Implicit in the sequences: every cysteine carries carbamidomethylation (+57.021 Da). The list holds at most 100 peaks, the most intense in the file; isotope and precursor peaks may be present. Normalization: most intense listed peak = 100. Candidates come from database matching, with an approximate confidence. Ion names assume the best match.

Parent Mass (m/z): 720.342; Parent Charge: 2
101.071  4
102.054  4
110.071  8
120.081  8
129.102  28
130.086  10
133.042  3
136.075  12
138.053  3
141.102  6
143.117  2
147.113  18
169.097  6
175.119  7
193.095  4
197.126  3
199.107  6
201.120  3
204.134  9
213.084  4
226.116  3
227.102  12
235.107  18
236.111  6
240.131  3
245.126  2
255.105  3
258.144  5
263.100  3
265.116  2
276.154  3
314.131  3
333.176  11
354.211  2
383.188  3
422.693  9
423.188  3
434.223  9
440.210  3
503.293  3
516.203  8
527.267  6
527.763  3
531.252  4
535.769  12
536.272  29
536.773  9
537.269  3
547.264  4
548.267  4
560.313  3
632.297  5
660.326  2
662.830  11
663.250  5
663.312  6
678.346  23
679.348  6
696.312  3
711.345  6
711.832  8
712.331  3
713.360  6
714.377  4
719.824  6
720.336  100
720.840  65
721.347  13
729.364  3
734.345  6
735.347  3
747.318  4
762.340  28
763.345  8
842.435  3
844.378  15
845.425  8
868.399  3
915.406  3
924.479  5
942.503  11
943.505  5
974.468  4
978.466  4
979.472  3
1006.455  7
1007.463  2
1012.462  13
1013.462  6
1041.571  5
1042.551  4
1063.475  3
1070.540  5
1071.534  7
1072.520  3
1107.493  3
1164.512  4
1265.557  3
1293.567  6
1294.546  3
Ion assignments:
129.102	y1-18
762.340	b6
678.346	y6
147.113	y1
333.176	y3
662.830	y11^2+
130.086	y1-17
434.223	y4
763.345	b6 isotope
516.203	b4
711.832	precursor-17^2+
120.081	F immonium
1006.455	b8
734.345	a6
1293.567	b11
711.345	precursor-18^2+
679.348	y6 isotope
258.144	y2-18
924.479	y8
978.466	a8
1164.512	b10
102.054	E immonium
276.154	y2
712.331	precursor-17^2+ isotope
1107.493	b9
979.472	a8 isotope
735.347	a6 isotope
255.105	b2-17
1007.463	b8 isotope
660.326	y6-18
Hits:
* DREDFVPFTGEK | 99%
PTMs: none
Theoretical neutral mass: 1438.6729 Da
Matched intensity: 31%
Backbone bonds with an ion: 7 of 11
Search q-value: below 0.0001
Source protein: Tropomodulin-2 (TMOD2, Q9NZR1)
Location: 82-93
Protein's organism: Homo sapiens
Measured neutral mass: 1438.669 Da
Residues whose order the peaks leave open: R2-D4, F5-V6, P7-F8

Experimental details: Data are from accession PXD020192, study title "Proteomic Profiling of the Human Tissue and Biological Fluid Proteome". Origin (species): Homo sapiens. Recorded for this sample: material: frontal cortex; clinical group: normal. Digestion: trypsin. MS2 spectra: HCD, acquired on Q Exactive HF.